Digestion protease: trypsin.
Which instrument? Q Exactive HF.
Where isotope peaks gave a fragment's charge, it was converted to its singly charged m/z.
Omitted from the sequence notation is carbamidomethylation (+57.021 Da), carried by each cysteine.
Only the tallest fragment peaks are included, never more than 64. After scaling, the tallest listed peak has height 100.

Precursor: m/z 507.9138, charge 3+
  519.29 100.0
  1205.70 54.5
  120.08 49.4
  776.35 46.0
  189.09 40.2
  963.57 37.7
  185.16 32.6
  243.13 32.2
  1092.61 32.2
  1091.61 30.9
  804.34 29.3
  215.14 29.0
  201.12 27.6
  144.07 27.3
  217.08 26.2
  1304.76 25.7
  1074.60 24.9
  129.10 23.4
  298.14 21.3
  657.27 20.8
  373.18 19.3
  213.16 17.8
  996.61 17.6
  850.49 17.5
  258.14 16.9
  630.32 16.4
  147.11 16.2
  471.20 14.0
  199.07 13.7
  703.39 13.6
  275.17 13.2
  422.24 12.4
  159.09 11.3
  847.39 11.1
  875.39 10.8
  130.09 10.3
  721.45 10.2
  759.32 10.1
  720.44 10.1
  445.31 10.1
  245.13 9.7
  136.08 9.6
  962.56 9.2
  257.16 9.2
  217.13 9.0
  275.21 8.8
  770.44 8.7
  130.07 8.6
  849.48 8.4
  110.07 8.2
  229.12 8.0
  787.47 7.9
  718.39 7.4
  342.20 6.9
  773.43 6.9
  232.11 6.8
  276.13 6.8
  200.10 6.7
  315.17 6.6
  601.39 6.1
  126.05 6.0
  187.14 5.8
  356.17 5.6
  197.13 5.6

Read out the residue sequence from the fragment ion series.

Precursor m/z 507.9138, charge 3+, neutral mass 1520.720 Da.

In the y series, reading runs from the C-terminus and begins at water plus a proton (19.018):
y1 147.11: +128.09 = K
y2 275.17: +128.06 = Q
y3 422.24: +147.07 = F
y4 519.29: +97.05 = P
y6 718.39: +199.10 = perhaps A + Q (order unknown)
Going from the last y ion to the whole peptide (MH+): 803.34 = unidentified residues

b series read N-terminus first; origin at a proton (1.007):
b? 356.17: +355.16 = unidentified residues
b? 471.20: +115.03 = D
b? 657.27: +186.07 = W
b? 804.34: +147.07 = F
b? 875.39: +71.05 = A

From b 875.39, y 519.29 and the neutral mass: 128.05 = Q

These singly charged ions give only part of the sequence: (355.16 Da)DWFAQPFQK.

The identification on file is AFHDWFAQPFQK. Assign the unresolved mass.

AFH accounts for the 355.16 gap (calc. 355.164).
The peptide's calculated mass is 1520.720 Da.

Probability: 0.99
Peak assignments: y1 at 147.11 | y2 at 275.17 | y3 at 422.24 | y4 at 519.29 | y6 at 718.39 | b3 at 356.17 | b4 at 471.20 | b5 at 657.27 | b6 at 804.34 | b7 at 875.39 | y1-H2O at 129.10 | y1-NH3 at 130.09 | y2-H2O at 257.16 | y2-NH3 at 258.14 | y5-NH3 at 630.32 | a6 at 776.35 | a7 at 847.39 | int. QPF at 373.18 | imm. H at 110.07 | imm. F at 120.08 | imm. W at 159.09